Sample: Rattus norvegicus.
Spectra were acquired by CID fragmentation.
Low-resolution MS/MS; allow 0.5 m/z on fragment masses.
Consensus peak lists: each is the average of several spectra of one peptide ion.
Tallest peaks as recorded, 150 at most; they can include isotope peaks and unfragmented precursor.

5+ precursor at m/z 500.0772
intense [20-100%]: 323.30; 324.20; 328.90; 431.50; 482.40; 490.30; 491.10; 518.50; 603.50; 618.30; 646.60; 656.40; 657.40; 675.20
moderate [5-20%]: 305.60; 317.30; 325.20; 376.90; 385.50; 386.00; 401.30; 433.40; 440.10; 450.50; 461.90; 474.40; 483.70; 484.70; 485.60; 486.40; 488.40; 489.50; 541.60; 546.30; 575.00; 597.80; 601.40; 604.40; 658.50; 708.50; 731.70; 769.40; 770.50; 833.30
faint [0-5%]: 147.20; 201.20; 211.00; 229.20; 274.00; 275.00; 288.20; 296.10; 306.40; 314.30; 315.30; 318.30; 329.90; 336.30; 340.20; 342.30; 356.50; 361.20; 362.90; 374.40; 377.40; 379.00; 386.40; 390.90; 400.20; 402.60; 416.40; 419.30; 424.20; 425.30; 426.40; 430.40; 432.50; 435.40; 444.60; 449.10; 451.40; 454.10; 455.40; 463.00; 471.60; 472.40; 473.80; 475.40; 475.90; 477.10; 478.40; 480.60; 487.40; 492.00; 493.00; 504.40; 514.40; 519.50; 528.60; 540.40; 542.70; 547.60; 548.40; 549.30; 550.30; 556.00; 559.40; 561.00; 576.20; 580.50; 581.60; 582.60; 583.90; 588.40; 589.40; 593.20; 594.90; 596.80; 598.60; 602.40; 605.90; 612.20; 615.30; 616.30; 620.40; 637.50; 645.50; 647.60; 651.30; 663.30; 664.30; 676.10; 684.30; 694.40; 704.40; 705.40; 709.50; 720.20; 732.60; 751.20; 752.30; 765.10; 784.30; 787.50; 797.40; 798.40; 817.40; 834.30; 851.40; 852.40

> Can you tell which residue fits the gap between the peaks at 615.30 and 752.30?
The step is 137.00; histidine (H) has residue mass 137.06 and matches it.

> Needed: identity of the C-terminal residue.
Lysine, symbol K.

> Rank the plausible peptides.
RAEEEHLGILGPLIHADVGDKVK
Match probability: 99%
Not ruled out: n/a

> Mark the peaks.
618.30 = b17(3+); 518.50 = b9(2+); 603.50 = b11(2+); 323.30 = y6(2+); 675.20 = y13(2+); 431.50 = y12(3+); 646.60 = y12(2+); 489.50 = y4; 575.00 = b10(2+); 461.90 = b8(2+); 484.70 = y9(2+); 376.90 = b6(2+); 541.60 = y10(2+); 708.50 = b13(2+) or b20(3+); 450.50 = y13(3+); 433.40 = b7(2+); 731.70 = y14(2+); 597.80 = y11(2+); 833.30 = b15(2+); 546.30 = y5; 752.30 = b6; 615.30 = b5

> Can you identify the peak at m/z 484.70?
Peak at m/z 484.70, assigned y9(2+): the last 9 residues (HADVGDKVK), charge 2+.

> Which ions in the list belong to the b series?
b5, b6, b7, b8, b9, b10, b11, b15 and b17.

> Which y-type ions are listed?
y4, y5, y6, y9, y10, y11, y12, y13 and y14.